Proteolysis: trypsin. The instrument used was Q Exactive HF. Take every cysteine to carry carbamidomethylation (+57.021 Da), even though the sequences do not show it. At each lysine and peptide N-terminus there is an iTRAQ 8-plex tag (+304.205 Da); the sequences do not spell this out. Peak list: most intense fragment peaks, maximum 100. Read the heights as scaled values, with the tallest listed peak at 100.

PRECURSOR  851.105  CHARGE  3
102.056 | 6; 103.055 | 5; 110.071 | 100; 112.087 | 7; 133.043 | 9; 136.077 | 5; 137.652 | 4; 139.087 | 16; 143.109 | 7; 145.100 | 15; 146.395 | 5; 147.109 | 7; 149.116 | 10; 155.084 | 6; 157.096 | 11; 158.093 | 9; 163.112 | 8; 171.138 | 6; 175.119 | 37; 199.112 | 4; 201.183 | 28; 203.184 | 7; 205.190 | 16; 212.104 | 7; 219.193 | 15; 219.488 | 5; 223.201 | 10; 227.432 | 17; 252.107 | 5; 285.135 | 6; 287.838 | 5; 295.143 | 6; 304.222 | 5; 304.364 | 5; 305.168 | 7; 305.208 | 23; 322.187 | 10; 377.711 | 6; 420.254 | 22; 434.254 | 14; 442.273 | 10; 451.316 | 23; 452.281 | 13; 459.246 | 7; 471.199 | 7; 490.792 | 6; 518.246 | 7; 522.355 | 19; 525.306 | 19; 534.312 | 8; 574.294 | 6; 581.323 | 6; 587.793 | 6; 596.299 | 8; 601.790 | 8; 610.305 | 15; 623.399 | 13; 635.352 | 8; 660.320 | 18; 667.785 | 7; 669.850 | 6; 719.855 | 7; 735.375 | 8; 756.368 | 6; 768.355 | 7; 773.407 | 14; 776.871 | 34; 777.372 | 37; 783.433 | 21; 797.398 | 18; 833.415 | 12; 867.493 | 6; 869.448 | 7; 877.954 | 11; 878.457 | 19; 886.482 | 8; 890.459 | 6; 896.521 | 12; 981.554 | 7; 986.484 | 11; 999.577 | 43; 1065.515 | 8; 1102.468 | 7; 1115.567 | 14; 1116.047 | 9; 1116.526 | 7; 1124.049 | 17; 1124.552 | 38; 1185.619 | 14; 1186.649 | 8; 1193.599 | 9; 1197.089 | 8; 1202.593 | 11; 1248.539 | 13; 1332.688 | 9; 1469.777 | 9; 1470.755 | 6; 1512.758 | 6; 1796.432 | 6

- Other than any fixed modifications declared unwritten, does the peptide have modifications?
  No.

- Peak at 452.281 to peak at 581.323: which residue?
  The separation is 129.042, consistent with glutamate (E) at residue mass 129.043.

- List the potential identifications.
  1. FETDREHFADLLLSNHFR	firm

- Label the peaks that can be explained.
  102.056 imm E, 110.071 imm H, 112.087 imm R-NH3, 158.093 y1-NH3, 175.119 y1, 322.187 y2, 452.281 b1, 459.246 y3, 471.199 internal-HFAD, 581.323 b2, 601.790 b7-NH3++, 610.305 b7++, 660.320 y5, 768.355 b10-NH3++, 773.407 y6, 776.871 b10++, 777.372 b10++ M+1, 797.398 b4, 833.415 b11++, 877.954 y14++, 878.457 y14++ M+1, 886.482 y7, 981.554 y8-H2O, 999.577 y8, 1065.515 b6-NH3, 1115.567 b16++, 1469.777 y12

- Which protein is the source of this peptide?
  Alpha-1-acid glycoprotein (A7Y9J5), residues 110 to 127 (other genes whose proteins hold it: 1).

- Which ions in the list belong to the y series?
  y1, y2, y3, y5, y6, y7, y8, y12 and y14.

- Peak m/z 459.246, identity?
  For m/z 459.246, the assignment is y3: the last 3 residues (HFR), charge 1+.